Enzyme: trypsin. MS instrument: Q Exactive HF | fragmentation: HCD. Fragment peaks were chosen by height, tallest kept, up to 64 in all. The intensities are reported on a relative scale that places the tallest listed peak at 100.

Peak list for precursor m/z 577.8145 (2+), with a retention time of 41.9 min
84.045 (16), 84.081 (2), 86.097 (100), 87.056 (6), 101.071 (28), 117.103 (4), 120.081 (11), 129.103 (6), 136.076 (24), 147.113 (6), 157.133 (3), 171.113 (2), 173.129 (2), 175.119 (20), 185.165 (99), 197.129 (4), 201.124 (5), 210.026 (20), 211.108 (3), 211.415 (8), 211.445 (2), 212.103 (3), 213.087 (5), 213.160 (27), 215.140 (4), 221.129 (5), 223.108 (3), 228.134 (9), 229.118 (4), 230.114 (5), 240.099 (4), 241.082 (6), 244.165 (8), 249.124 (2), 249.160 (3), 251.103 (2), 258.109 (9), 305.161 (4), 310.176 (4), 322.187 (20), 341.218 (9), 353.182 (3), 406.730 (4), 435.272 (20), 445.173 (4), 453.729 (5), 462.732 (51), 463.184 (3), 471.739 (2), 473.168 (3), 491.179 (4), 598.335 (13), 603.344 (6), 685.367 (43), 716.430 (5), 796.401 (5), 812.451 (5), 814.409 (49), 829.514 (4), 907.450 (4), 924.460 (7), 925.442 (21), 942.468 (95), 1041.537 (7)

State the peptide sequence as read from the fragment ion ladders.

Precursor neutral mass is 1153.614 Da (m/z 577.8145, charge state 2+).

The y-ion series, read from the C-terminus, with a start of 19.018 (water plus a proton):
y1 175.119: +156.101 = R
y2 322.187: +147.068 = F
y3 435.272: +113.085 = L/I
y4 598.335: +163.063 = Y
y5 685.367: +87.032 = S
y6 814.409: +129.042 = E
y7 942.468: +128.059 = Q
y8 1041.537: +99.069 = V
Intact peptide (MH+) less the final y ion: 113.08 = L/I

With a proton (1.007) as the starting point, the b ladder from the N-terminus reads:
b2 213.160: +212.153 = maybe L/I + V; order not shown
b3 341.218: +128.058 = Q

Spectrum assigned to LVQESYLFR (calc. 1153.613 Da). The ladders do not distinguish L from I.

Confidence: very high, 99%
Annotation: 175.119 = y1, 322.187 = y2, 435.272 = y3, 598.335 = y4, 685.367 = y5, 814.409 = y6, 942.468 = y7, 471.739 = y7^2, 1041.537 = y8, 213.160 = b2, 341.218 = b3, 305.161 = y2-NH3, 796.401 = y6-H2O, 924.460 = y7-H2O, 925.442 = y7-NH3, 462.732 = y7-H2O^2, 185.165 = a2, 223.108 = internal-SY-CO, 228.134 = internal-VQ, 230.114 = internal-QE-CO, 240.099 = internal-QE-H2O, 251.103 = internal-SY, 258.109 = internal-QE, 84.045 = imm(E-H2O), 86.097 = imm(L/I), 101.071 = imm(Q), 120.081 = imm(F), 136.076 = imm(Y)